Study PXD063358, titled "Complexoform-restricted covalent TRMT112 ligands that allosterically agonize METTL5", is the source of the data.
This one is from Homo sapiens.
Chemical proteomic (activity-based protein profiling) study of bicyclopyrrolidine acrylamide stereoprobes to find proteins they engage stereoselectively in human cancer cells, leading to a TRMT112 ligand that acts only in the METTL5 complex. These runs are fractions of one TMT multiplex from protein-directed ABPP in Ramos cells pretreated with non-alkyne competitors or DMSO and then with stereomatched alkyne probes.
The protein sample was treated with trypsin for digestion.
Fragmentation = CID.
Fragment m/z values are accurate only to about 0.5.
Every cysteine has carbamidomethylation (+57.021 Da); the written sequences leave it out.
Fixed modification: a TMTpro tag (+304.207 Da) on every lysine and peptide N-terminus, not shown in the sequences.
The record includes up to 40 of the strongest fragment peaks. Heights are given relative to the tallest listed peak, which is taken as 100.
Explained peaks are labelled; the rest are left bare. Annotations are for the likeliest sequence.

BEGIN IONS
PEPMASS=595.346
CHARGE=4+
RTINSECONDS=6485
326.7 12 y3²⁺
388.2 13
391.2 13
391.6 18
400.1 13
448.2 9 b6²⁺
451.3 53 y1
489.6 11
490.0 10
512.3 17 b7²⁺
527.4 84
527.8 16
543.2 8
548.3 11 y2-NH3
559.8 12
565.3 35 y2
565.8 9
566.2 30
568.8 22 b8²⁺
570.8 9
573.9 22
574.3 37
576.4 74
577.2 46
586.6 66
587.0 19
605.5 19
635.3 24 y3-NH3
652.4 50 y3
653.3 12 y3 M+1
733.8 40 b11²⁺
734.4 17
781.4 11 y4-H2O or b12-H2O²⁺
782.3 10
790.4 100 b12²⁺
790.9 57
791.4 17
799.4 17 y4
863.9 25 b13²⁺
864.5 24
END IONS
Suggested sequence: VHGLALQISENLFSNK - high
PTMs: only the fixed ones; Elemental formula: C95[13C]14H178N24[15N]4O30; Monoisotopic mass: 2377.3615 Da; Bonds covered: 8 of 15; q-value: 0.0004; Source protein: Monofunctional C1-tetrahydrofolate synthase, mitochondrial (MTHFD1L, Q6UB35); Species: Homo sapiens; Precursor neutral mass: 2377.355 Da; Residues whose order the peaks leave open: V1-L6, S9-N11